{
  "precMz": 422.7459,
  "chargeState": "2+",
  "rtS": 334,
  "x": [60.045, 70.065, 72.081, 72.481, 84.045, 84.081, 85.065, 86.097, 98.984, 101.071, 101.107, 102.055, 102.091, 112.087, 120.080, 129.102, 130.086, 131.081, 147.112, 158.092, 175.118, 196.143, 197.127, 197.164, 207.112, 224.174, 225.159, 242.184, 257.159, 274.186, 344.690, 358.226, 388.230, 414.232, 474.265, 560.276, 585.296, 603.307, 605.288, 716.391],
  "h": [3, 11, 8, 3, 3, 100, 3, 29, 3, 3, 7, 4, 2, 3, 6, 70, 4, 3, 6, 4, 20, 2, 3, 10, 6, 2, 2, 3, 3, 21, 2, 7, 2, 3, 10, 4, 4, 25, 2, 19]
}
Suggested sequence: KLEAEVR
ID confidence: 99%
Not ruled out: none
PTMs: none
Calculated monoisotopic mass: 843.4814 Da
Precursor mass error: -4.9 ppm
Matched intensity: 64%
Bond coverage: 5 of 6
From protein: Alanine--tRNA ligase (alaS, A0A0K2GD80)
Neutral mass: 843.477 Da
Order not shown by the fragments: A4-E5
Peak labels:
immonium K-NH3 84.081
immonium L/I 86.097
y5 603.307
y2 274.186
y1 175.118
y6 716.391
y4 474.265
immonium V 72.081
a1 101.107
y5-H2O 585.296
immonium E 102.055
y1-NH3 158.092
immonium E-H2O 84.045
y2-NH3 257.159
p-NH3++ 414.232
immonium R-NH3 112.087
b2 242.184
b2-H2O 224.174
b2-NH3 225.159

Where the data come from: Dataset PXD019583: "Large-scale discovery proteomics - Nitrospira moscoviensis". The biological source of the sample is Nitrospira moscoviensis. Sample conditions: run type: fraction series; strain: M-1; genome: NZ_CP011801.1; material: cells; medium: NOB mineral salts medium with nitrite; setting: membrane bioreactor, steady state; extract: soluble protein fraction, high pH reversed-phase fractionated; fraction: high pH fraction 1. Protein digestion was performed with trypsin. The mass spectrometer used for acquisition was Q Exactive.